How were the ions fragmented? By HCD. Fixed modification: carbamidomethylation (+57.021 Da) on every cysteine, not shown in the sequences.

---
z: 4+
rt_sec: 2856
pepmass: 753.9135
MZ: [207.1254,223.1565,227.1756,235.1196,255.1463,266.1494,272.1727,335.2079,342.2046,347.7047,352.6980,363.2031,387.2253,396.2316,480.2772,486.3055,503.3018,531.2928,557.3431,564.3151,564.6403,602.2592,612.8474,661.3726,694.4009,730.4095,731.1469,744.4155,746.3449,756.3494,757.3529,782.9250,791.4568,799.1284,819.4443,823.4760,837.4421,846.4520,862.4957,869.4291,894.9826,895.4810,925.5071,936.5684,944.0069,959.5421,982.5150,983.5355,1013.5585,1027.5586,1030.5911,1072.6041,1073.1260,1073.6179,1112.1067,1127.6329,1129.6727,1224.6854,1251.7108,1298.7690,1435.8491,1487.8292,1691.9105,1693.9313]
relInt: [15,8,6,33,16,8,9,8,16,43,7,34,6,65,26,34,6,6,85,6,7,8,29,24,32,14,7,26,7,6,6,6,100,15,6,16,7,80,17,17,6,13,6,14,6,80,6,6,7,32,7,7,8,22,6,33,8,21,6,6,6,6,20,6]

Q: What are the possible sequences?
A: GFGGSNVHIILRPNTQPPPAPAPHATLPR
Confidence in the match: confident, 99%

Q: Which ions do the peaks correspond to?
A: int. PH-CO = 207.1254 | int. II = 227.1756 | int. PH = 235.1196 | y2-NH3 = 255.1463 | int. PPA = 266.1494 | y2 = 272.1727 | y6++ = 347.7047 | int. PPPA = 363.2031 | y7-H2O++ = 387.2253 | y7++ = 396.2316 | y9++ = 480.2772 | y4 = 486.3055 | int. PPPAPA = 531.2928 | y5 = 557.3431 | y11++ = 564.3151 | b16+++ = 564.6403 | b7-NH3 = 602.2592 | y12++ = 612.8474 | y13++ = 661.3726 | y6 = 694.4009 | b8 = 756.3494 | y7 = 791.4568 | b24+++ = 819.4443 | b16-H2O++ = 837.4421 | b16++ = 846.4520 | y8 = 862.4957 | b9 = 869.4291 | b17++ = 894.9826 | b17++ 13C = 895.4810 | y9 = 959.5421 | b10 = 982.5150 | b19-NH3++ = 983.5355 | y10-NH3 = 1013.5585 | b20++ = 1027.5586 | y10 = 1030.5911 | y20++ = 1072.6041 | y11 = 1127.6329 | y12 = 1224.6854 | b12 = 1251.7108 | b16 = 1691.9105

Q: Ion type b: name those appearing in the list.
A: b8, b9, b10, b12, b16, b17, b20 and b24.

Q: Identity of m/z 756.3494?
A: The peak at m/z 756.3494 comes from b8, that is, the first 8 residues (GFGGSNVH), charge 1+.